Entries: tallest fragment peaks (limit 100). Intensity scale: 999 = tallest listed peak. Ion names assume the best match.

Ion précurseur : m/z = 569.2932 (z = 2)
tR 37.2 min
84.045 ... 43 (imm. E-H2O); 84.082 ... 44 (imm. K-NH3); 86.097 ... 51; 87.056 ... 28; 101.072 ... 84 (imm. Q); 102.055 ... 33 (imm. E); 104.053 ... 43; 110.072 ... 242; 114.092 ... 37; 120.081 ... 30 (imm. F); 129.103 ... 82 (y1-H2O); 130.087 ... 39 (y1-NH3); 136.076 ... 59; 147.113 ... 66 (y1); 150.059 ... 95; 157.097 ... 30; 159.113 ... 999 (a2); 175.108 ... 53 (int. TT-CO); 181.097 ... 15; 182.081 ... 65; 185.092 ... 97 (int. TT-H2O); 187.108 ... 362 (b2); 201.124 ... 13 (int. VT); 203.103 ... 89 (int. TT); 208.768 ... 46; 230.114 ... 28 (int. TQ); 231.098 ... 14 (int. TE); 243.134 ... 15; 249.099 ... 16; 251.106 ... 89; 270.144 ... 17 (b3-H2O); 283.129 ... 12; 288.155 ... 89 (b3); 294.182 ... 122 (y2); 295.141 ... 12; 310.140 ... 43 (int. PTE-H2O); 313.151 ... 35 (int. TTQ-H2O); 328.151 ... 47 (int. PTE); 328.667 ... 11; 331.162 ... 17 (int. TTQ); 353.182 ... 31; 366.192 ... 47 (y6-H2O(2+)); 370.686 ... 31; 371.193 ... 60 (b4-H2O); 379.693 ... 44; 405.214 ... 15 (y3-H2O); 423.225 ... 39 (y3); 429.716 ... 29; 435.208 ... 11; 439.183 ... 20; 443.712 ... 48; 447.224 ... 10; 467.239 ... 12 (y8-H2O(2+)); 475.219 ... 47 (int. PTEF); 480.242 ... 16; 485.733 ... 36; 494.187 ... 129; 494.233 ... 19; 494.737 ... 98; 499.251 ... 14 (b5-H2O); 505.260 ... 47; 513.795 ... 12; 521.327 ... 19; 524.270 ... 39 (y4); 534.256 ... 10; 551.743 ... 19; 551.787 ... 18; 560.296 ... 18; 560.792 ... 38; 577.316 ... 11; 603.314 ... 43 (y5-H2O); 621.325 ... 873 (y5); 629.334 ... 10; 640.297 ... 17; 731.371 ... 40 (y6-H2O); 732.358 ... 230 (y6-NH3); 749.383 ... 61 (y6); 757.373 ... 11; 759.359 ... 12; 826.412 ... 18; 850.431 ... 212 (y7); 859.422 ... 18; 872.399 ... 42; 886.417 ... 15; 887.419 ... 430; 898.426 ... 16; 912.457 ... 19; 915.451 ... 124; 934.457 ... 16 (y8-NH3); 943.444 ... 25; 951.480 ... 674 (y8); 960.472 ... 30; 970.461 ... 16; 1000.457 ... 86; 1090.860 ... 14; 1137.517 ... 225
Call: SVTTQPTEFK
Certainty: firm, 99%
Chemical formula: C50H80N12O18; Calculated monoisotopic mass: 1136.5714 Da; Backbone bonds with an ion: 8 of 9; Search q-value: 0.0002; From protein: Polymerase delta-interacting protein 3 (POLDIP3, Q9BY77); Stretches of unproven order: S1-V2

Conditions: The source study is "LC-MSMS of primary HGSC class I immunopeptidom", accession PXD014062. The sample was sourced from Homo sapiens. The sample: material: ovarian tumor tissue; clinical group: high-grade serous ovarian carcinoma; extract: MHC class I immunoprecipitated peptides (W6/32). There was no protease digestion in this experiment. These spectra were measured on Q Exactive HF.